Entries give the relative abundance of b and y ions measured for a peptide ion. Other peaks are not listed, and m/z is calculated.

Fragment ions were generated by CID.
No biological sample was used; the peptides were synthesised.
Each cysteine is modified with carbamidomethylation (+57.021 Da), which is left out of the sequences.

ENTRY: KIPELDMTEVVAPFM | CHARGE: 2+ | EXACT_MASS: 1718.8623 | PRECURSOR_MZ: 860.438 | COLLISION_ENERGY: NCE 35
      idx      mass Rel. Int. annotation
        1   297.127      0.04        y2
        2   394.180      0.44        y3
        3   465.217      0.20        y4
        4   564.285      0.04        y5
        5   581.366      0.01        b5
        6   628.334      0.02     b11++
        7   663.353      0.03        y6
        8   663.852      0.04     b12++
        9   696.393      0.02        b6
       10   712.379      0.06     b13++
       11   785.913      0.09     b14++
       12   792.396      0.02        y7
       13   827.433      0.03        b7
       14   893.444      0.01        y8
       15   928.481      0.02        b8
       16  1057.523      0.06        b9
       17  1139.511      0.01       y10
       18  1156.592      0.14       b10
       19  1255.660      0.45       b11
       20  1326.697      1.00       b12
       21  1478.691      0.08       y13
END

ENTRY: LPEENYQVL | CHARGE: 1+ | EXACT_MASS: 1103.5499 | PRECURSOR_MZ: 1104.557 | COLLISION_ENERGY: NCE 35
      idx      mass Rel. Int. annotation
        1   340.187      0.01        b3
        2   469.229      0.06        b4
        3   583.272      0.14        b5
        4   636.335      0.01        y5
        5   746.336      0.33        b6
        6   765.378      0.02        y6
        7   874.394      0.49        b7
        8   894.420      0.01        y7
        9   973.463      1.00        b8
       10   991.473      0.11        y8
END

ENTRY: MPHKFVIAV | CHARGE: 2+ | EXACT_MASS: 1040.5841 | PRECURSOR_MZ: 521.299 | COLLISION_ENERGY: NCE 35
      idx      mass Rel. Int. annotation
        1   189.123      0.07        y2
        2   229.101      0.02        b2
        3   302.207      0.02        y3
        4   366.159      0.02        b3
        5   407.253      1.00      y7++
        6   427.241      0.07      b7++
        7   455.779      0.20      y8++
        8   462.760      0.44      b8++
        9   494.254      0.01        b4
       10   676.439      0.05        y6
       11   740.391      0.06        b6
       12   813.498      0.10        y7
       13   853.475      0.10        b7
       14   910.551      0.04        y8
       15   924.512      0.02        b8
END

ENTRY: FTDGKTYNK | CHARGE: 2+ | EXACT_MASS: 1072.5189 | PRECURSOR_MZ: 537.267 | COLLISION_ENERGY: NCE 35
      idx      mass Rel. Int. annotation
        1   249.123      0.24        b2
        2   261.156      0.16        y2
        3   263.137      0.02      y4++
        4   275.137      0.03      b5++
        5   327.184      0.03      y5++
        6   355.695      0.18      y6++
        7   364.150      0.12        b3
        8   407.193      0.05      b7++
        9   413.209      0.61      y7++
       10   421.172      0.05        b4
       11   424.219      0.13        y3
       12   463.733      0.73      y8++
       13   464.214      0.36      b8++
       14   525.267      0.52        y4
       15   549.267      0.09        b5
       16   650.314      0.06        b6
       17   653.362      0.13        y5
       18   710.383      0.59        y6
       19   813.378      0.31        b7
       20   825.410      1.00        y7
       21   926.458      0.23        y8
       22   927.421      0.41        b8
END

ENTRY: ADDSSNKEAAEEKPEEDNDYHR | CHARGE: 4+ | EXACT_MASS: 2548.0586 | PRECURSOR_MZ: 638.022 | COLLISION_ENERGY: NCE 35
      idx      mass Rel. Int. annotation
        1   187.071      0.05        b2
        2   238.124      0.09      y3++
        3   273.784      0.01     y6+++
        4   302.098      0.09        b3
        5   312.178      0.13        y2
        6   352.659      0.27      y5++
        7   389.130      0.04        b4
        8   392.164      0.03     y9+++
        9   410.173      0.15      y6++
       10   424.175      0.03      b8++
       11   434.862      0.04    y10+++
       12   459.694      0.07      b9++
       13   475.241      0.39        y3
       14   476.162      0.14        b5
       15   477.876      0.09    y11+++
       16   495.212      0.03     b10++
       17   520.890      0.06    y12+++
       18   539.215      0.04      y8++
       19   544.569      0.17    y13+++
       20   559.733      0.06     b11++
       21   568.248      0.13    y14+++
       22   587.742      0.41      y9++
       23   590.268      0.25        y4
       24   611.263      0.05    y15+++
       25   615.926      0.08    b17+++
       26   624.255      0.06     b12++
       27   651.789      0.11     y10++
       28   653.961      0.04    y16+++
       29   688.302      0.04     b13++
       30   692.282      0.18    b19+++
       31   704.311      0.12        y5
       32   716.310      0.28     y11++
       33   718.300      0.06        b7
       34   720.986      0.32    y18+++
       35   746.637      0.01    b20+++
       36   749.996      0.57    y19+++
       37   780.832      0.34     y12++
       38   788.339      1.00    y20+++
       39   792.323      0.13    b21+++
       40   801.350      0.06     b15++
       41   816.350      0.57     y13++
       42   819.338      0.07        y6
       43   826.681      0.46    y21+++
       44   847.343      0.14        b8
       45   851.869      0.23     y14++
       46   865.871      0.07     b16++
       47   916.390      0.07     y15++
       48   918.380      0.15        b9
       49   923.385      0.54     b17++
       50   948.381      0.04        y7
       51   980.406      0.08     b18++
       52   989.417      0.13       b10
       53  1037.920      0.17     b19++
       54  1118.460      0.07       b11
       55  1119.451      0.08     b20++
       56  1174.476      0.12        y9
       57  1247.502      0.06       b12
END

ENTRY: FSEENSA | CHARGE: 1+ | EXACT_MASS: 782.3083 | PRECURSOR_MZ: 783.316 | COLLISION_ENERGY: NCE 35
      idx      mass Rel. Int. annotation
        1   235.108      0.02        b2
        2   291.130      0.04        y3
        3   364.150      0.05        b3
        4   420.173      0.10        y4
        5   493.193      0.43        b4
        6   549.215      0.17        y5
        7   607.236      0.78        b5
        8   636.247      0.03        y6
        9   694.268      1.00        b6
END

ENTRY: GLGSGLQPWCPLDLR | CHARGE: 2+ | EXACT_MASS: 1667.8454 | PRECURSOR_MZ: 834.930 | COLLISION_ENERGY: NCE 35
      idx      mass Rel. Int. annotation
        1   288.203      0.05        y2
        2   403.230      0.02        y3
        3   485.272      0.02        b6
        4   592.798      0.02      y9++
        5   613.367      0.29        y5
        6   721.366      0.02     y12++
        7   749.877      0.05     y13++
        8   773.397      0.07        y6
        9   896.462      0.04        b9
       10   959.477      0.03        y7
       11  1056.530      1.00        y8
       12  1184.588      0.11        y9
       13  1266.630      0.02       b12
       14  1297.672      0.01       y10
       15  1354.694      0.01       y11
       16  1381.657      0.08       b13
       17  1494.741      0.02       b14
END

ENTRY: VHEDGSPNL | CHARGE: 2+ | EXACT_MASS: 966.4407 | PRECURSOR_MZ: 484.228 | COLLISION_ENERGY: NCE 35
      idx      mass Rel. Int. annotation
        1   237.135      0.07        b2
        2   246.145      0.07        y2
        3   343.198      0.91        y3
        4   361.659      0.05      b7++
        5   366.177      0.09        b3
        6   418.680      0.82      b8++
        7   430.230      0.11        y4
        8   538.226      0.12        b5
        9   602.278      0.07        y6
       10   625.258      1.00        b6
       11   722.310      0.07        b7
       12   731.321      0.05        y7
       13   836.353      0.50        b8
END

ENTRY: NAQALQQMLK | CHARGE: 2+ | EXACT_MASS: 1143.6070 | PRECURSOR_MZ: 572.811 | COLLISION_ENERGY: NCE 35
      idx      mass Rel. Int. annotation
        1   186.087      0.06        b2
        2   260.197      0.14        y2
        3   314.146      0.29        b3
        4   385.183      0.31        b4
        5   391.237      0.20        y3
        6   416.241      0.60      y7++
        7   480.271      0.57      y8++
        8   498.267      0.26        b5
        9   515.789      0.57      y9++
       10   519.296      0.37        y4
       11   626.326      0.14        b6
       12   647.354      0.57        y5
       13   754.384      0.11        b7
       14   760.439      0.57        y6
       15   831.476      1.00        y7
       16   885.425      0.17        b8
       17   959.534      0.49        y8
       18   998.509      0.46        b9
END

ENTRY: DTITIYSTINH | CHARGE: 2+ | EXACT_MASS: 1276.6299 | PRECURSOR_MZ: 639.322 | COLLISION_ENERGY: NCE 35
      idx      mass Rel. Int. annotation
        1   217.082      0.02        b2
        2   270.120      0.04        y2
        3   330.166      0.04        b3
        4   383.204      0.08        y3
        5   431.214      0.12        b4
        6   484.251      0.17        y4
        7   531.285      0.09      y9++
        8   544.298      0.17        b5
        9   571.283      0.31        y5
       10   707.361      0.14        b6
       11   734.347      1.00        y6
       12   794.393      0.07        b7
       13   847.431      0.19        y7
       14   895.441      0.02        b8
       15   948.479      0.30        y8
       16  1008.525      0.02        b9
       17  1061.563      0.04        y9
       18  1122.568      0.01       b10
END

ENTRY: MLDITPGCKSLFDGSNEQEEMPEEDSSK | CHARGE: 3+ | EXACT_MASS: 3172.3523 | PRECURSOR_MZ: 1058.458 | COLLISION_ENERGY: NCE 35
      idx      mass Rel. Int. annotation
        1   321.177      0.01        y3
        2   360.159      0.06        b3
        3   436.204      0.03        y4
        4   461.695      0.03      y8++
        5   473.243      0.03        b4
        6   565.246      0.04        y5
        7   574.291      0.11        b5
        8   694.289      0.02        y6
        9   728.365      0.01        b7
       10   739.855      0.02     b13++
       11   768.365      0.02     b14++
       12   776.309      0.01     y13++
       13   791.342      1.00        y7
       14   819.825      0.01     y14++
       15   848.336      0.07     y15++
       16   868.903      0.03     b16++
       17   888.395      0.03        b8
       18   905.850      0.10     y16++
       19   922.382      0.31        y8
       20   933.424      0.09     b17++
       21   979.384      0.09     y17++
       22   997.453      0.12     b18++
       23  1016.490      0.05        b9
       24  1035.926      0.05     y18++
       25  1103.522      0.02       b10
       26  1126.496      0.20     b20++
       27  1143.489      0.02     y20++
       28  1180.467      0.17       y10
       29  1192.016      0.34     b21++
       30  1216.606      0.06       b11
       31  1223.505      0.02     y21++
       32  1252.015      0.06     y22++
       33  1300.542      0.97     y23++
       34  1305.064      0.01     b23++
       35  1308.526      0.07       y11
       36  1351.066      0.38     y24++
       37  1363.675      0.04       b12
       38  1369.585      0.03     b24++
       39  1407.608      0.05     y25++
       40  1437.569      0.04       y12
       41  1465.121      0.15     y26++
       42  1470.615      0.01     b26++
       43  1478.702      0.07       b13
       44  1521.663      0.02     y27++
       45  1535.723      0.01       b14
       46  1551.612      0.03       y13
       47  1622.755      0.02       b15
       48  1695.665      0.04       y15
       49  1810.692      0.04       y16
       50  1865.841      0.02       b17
END